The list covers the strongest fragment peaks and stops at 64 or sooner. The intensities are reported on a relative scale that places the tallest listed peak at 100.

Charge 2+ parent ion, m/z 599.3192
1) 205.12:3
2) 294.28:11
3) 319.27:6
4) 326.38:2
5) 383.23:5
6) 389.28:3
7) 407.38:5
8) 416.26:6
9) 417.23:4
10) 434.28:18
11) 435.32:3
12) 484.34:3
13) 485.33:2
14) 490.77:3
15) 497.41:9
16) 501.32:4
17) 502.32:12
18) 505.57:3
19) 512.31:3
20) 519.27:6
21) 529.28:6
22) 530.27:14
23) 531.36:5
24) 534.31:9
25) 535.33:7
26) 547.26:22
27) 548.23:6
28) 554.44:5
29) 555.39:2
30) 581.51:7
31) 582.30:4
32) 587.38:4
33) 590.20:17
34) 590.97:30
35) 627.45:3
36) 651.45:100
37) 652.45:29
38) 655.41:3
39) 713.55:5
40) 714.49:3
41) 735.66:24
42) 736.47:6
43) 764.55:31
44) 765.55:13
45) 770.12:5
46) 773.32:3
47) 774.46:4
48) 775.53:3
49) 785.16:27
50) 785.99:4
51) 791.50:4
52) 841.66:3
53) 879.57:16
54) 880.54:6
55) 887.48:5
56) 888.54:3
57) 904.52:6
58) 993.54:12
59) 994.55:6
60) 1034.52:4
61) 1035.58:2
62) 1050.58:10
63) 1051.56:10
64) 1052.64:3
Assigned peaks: y2+ +FK at 294.28; y3+ +L at 407.38; y4+ +F at 554.44; y5+ +P at 651.45; y6+ +L at 764.55; y7+ +D at 879.57; y8+ +N at 993.54; y8++ at 497.41; y9+ +G at 1050.58; b2+ +FG at 205.12; b3+ +N at 319.27; b4+ +D at 434.28; b5+ +L at 547.26; b7+ +PF at 791.50; b8+ +L at 904.52; y3-H2O+ at 389.28; b4-H2O+ at 416.26; b5-H2O+ at 529.28; b5-NH3+ at 530.27; b7-NH3+ at 774.46; b8-NH3+ at 887.48; b9-NH3+ at 1034.52; a5+ at 519.27; p-H2O++ at 590.20; b4+ isotope at 435.32; b5-NH3+ isotope at 531.36; b5+ isotope at 548.23; y4+ isotope at 555.39; y5+ isotope at 652.45; y6+ isotope at 765.55; y7+ isotope at 880.54; b8-NH3+ isotope at 888.54; y8+ isotope at 994.55; b9-NH3+ isotope at 1035.58
Hits:
  FGNDLPFLFK (99%)
PTMs: none; Chemical formula: C60H84N12O14; Error: +0.7 ppm; Matched intensity: 67%; Bonds covered: 8 of 9; Measured neutral mass: 1196.624 Da; Order taken from the database: F9-K10

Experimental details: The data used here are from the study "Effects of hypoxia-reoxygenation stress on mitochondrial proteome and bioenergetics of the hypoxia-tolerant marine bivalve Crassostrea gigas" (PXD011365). Taxon: Magallana gigas. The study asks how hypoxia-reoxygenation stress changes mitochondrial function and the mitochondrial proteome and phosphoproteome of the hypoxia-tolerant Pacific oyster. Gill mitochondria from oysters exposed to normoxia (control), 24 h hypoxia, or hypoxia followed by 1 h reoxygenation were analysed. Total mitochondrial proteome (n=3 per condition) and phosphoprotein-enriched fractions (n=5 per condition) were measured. Proteolytic enzyme: trypsin. Expect fragment mass errors of up to 0.5 m/z.